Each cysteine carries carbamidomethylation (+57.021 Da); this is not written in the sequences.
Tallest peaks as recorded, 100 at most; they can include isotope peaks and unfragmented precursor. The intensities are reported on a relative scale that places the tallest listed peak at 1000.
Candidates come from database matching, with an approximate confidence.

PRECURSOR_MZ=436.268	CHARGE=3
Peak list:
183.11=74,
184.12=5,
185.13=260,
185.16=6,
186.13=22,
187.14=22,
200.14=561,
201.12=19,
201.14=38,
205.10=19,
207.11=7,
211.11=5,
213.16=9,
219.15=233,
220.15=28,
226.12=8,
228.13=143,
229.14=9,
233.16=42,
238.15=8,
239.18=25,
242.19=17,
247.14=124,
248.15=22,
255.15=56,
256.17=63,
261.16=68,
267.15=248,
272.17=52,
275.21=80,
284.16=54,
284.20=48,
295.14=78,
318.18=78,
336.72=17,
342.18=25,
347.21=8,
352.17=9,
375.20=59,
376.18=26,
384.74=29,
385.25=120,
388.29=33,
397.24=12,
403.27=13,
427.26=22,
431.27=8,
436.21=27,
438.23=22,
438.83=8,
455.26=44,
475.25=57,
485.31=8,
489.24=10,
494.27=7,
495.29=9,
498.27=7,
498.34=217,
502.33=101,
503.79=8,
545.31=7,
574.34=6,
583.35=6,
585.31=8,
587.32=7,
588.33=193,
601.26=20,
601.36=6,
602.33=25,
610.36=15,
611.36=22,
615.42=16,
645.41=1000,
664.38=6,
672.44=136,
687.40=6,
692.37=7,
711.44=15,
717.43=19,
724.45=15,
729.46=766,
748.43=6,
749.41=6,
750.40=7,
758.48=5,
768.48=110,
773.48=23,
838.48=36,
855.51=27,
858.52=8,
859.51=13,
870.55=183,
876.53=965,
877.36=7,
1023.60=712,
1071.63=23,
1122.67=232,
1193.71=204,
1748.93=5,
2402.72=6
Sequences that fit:
#1 IAVFFGGINIKK	99%
Modifications: none | Calculated monoisotopic mass: 1305.7809 Da | Backbone bonds with an ion: 10 of 11 | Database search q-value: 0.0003 | From protein: RNA helicase (NEMVEDRAFT_v1g236766, A7RYW1) | Protein positions: 147-158 | Protein's organism: Nematostella vectensis | Neutral mass: 1305.782 Da | Residues the ladder does not order: none
Annotated peaks: 185.13 is b2; 186.13 is b2 isotope; 200.14 is internal-IN-CO; 201.14 is internal-IN-CO isotope; 205.10 is internal-FG; 219.15 is internal-VF-CO; 220.15 is internal-VF-CO isotope; 228.13 is internal-IN; 229.14 is internal-IN isotope; 242.19 is internal-IK; 247.14 is internal-VF; 248.15 is internal-VF isotope; 267.15 is internal-FF-CO; 275.21 is y2; 284.20 is b3; 295.14 is internal-FF; 318.18 is internal-AVF; 336.72 is y6++; 342.18 is internal-GGIN; 352.17 is internal-FFG; 375.20 is internal-FGGI; 388.29 is y3; 403.27 is a4; 431.27 is b4; 485.31 is y4-NH3; 502.33 is y4; 503.79 is y9-NH3++; 615.42 is y5; 664.38 is a7; 672.44 is y6; 692.37 is b7; 729.46 is y7; 859.51 is y8-NH3; 876.53 is y8; 1023.60 is y9; 1122.67 is y10; 1193.71 is y11

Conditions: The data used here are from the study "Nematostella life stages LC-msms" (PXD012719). The sample originates from Nematostella vectensis. Enzyme: trypsin. For these measurements the instrument was Q Exactive. Multiply charged fragments may be listed at their singly charged m/z, since the data were charge-deconvoluted.